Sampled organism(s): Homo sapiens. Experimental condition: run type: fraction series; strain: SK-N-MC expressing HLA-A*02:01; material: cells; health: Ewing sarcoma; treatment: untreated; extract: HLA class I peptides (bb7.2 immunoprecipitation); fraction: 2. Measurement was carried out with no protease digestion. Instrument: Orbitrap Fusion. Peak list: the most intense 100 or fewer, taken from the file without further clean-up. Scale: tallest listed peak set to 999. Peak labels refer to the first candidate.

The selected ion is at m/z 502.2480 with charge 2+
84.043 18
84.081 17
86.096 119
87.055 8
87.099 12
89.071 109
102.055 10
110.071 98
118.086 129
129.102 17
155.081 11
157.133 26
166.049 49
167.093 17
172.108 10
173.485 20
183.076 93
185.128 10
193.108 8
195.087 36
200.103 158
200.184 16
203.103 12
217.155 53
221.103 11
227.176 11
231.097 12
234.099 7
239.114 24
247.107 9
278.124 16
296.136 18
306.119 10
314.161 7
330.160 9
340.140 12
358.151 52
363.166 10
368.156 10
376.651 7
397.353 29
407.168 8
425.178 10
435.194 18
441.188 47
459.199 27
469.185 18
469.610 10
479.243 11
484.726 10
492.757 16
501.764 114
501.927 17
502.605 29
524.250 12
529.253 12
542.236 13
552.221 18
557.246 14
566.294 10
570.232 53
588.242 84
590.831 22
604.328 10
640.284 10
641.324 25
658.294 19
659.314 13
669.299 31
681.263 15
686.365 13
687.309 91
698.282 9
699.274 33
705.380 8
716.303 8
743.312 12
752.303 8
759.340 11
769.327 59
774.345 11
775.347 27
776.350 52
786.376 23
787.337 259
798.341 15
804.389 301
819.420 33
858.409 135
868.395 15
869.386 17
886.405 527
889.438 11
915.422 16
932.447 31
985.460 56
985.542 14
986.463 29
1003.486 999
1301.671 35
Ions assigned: y1 = 118.086 | y2 = 217.155 | y6 = 641.324 | y7 = 804.389 | y8 = 932.447 | b2 = 200.103 | b3 = 363.166 | b5 = 557.246 | b6 = 658.294 | b7 = 787.337 | b8 = 886.405 | y5-H2O = 566.294 | y7-H2O = 786.376 | y8-NH3 = 915.422 | b2-NH3 = 183.076 | b6-H2O = 640.284 | b7-H2O = 769.327 | b8-H2O = 868.395 | b8-NH3 = 869.386 | b8-NH3++ = 435.194 | a2 = 172.108 | a5 = 529.253 | a7 = 759.340 | a8 = 858.409 | precursor = 1003.486 | internal GH-CO = 167.093 | internal GH = 195.087 | internal TE-CO = 203.103 | internal HT-H2O = 221.103 | internal TE = 231.097 | internal HT = 239.114 | internal GHT-H2O = 278.124 | internal GHT = 296.136 | internal YGH = 358.151 | internal HTE = 368.156 | internal GHTE = 425.178 | internal YGHT = 459.199 | E-H2O immonium = 84.043 | E immonium = 102.055 | H immonium = 110.071
Plausible peptides:
* AQYGHTEVV, probability 0.99
Mods: none
Precursor error: +4.4 ppm
Matched intensity: 68%
Bond coverage: 7 of 8
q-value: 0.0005
Protein: Ankyrin repeat and SAM domain-containing protein 1A (ANKS1A, Q92625)